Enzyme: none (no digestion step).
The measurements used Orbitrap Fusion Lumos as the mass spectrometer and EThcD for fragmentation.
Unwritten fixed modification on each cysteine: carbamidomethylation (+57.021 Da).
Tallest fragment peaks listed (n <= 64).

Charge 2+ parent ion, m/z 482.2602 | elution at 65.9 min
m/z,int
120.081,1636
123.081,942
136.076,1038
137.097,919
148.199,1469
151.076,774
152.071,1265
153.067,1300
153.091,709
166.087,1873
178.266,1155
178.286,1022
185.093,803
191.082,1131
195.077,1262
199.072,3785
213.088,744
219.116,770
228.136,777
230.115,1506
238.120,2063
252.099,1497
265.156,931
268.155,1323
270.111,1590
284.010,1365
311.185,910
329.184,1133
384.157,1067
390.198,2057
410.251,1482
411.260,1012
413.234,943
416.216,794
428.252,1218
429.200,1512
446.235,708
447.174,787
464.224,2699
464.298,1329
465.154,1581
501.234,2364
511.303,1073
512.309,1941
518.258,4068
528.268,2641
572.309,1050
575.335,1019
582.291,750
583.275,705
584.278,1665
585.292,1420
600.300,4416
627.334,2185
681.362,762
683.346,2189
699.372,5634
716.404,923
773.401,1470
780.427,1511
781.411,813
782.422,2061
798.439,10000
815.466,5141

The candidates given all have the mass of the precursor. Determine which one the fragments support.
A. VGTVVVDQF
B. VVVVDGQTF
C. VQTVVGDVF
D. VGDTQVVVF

Candidate D. The matched b, y, c and z ions number 3 for A, 4 for B, 9 for C and 11 for D.

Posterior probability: 99%
Labelled peaks: 120.081 immonium F; 166.087 y1; 228.136 internal QV; 230.115 internal TQ; 265.156 y2; 329.184 internal TQV; 390.198 c4; 428.252 internal TQVV; 501.234 b5; 518.258 c5; 572.309 a6; 575.335 z5; 582.291 b6-H2O; 583.275 b6-NH3; 600.300 b6; 681.362 b7-H2O; 699.372 b7; 716.404 c7; 780.427 b8-H2O; 781.411 b8-NH3; 798.439 b8; 815.466 c8